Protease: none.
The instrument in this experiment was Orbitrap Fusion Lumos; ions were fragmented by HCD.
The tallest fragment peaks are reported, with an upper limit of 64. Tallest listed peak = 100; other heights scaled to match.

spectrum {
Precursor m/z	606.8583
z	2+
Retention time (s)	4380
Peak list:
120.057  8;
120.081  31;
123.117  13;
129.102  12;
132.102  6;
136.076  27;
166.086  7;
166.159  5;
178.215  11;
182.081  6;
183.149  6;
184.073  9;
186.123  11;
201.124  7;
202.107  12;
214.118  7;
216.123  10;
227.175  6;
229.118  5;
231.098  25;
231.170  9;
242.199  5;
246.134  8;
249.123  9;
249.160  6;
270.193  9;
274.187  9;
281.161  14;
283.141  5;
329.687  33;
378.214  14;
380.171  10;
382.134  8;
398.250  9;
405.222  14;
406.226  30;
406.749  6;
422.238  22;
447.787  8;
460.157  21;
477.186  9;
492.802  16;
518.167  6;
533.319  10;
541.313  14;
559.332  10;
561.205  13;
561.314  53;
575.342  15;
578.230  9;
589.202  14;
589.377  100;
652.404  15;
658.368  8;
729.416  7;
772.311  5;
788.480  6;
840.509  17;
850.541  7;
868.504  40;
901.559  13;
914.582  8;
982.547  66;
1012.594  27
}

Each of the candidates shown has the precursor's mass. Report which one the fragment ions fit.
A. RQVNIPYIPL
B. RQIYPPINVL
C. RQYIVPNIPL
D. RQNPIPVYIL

Answer: B
A count of matched b and y ions gives 2 for A, 11 for B, 4 for C and 2 for D.

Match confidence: 0.99
Interpreted peaks: 132.102 is y1 | 136.076 is imm. Y | 231.170 is y2 | 329.687 is b5^2 | 378.214 is b6^2 | 398.250 is b3 | 422.238 is internal-PPIN | 533.319 is a4 | 541.313 is b9^2 | 561.314 is b4 | 652.404 is y6 | 658.368 is b5 | 840.509 is a7 | 868.504 is b7 | 982.547 is b8